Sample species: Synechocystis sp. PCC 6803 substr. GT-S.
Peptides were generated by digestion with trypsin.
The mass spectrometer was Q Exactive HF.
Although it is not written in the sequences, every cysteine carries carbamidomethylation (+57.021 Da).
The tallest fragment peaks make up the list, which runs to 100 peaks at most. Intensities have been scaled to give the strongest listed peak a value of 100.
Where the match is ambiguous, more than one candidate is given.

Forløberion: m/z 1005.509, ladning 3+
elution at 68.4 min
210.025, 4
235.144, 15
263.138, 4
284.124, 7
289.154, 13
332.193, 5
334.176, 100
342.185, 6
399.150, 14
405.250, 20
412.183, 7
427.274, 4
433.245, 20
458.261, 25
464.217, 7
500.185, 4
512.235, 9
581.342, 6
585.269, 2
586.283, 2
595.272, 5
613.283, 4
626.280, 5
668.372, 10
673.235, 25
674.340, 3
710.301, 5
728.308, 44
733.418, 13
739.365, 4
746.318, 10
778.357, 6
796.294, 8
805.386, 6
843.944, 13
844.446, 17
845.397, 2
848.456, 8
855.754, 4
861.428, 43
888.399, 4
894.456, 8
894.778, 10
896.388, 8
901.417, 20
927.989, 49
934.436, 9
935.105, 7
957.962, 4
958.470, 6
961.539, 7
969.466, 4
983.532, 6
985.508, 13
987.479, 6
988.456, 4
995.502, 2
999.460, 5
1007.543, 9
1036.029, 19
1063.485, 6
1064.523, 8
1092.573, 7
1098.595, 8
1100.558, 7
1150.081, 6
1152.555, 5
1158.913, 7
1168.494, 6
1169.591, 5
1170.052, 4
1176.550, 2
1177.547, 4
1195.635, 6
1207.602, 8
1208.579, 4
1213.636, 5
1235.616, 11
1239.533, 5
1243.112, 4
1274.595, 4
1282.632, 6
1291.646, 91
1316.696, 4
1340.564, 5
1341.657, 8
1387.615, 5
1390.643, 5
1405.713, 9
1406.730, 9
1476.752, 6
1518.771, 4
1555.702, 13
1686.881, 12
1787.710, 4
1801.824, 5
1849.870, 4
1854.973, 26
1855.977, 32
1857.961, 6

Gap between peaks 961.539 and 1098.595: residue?
The spacing comes out at 137.056. That corresponds to histidine (H), residue mass 137.059.

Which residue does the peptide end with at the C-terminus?
R (arginine).

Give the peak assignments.
y7+ 733.418
y8+ +D 848.456
y9+ +L 961.539
y10+ +H 1098.595
y12+ +FA 1316.696
y14+ +TT 1518.771
y16+ +PA 1686.881
y16++ 843.944
y18+ +PA 1854.973
y18++ 927.989
y19++ +D 985.508
y20++ +T 1036.029
y21++ +L 1092.573
y22++ +D 1150.081
y23++ +D 1207.602
y24++ +A 1243.112
y25++ +P 1291.646
y26+++ +V 894.456
b3+ +AVY 334.176
b4+ +V 433.245
b23++ 1170.052
y25-H2O++ 1282.632
a4+ 405.250
int PAD 284.124
int PADD 399.150
int PADDL 512.235
int PADDLT 613.283
y16++ 13C 844.446
y18+ 13C 1855.977

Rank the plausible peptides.
AVYVPADDLTDPAPATTFAHLDGTTVLSR - 99%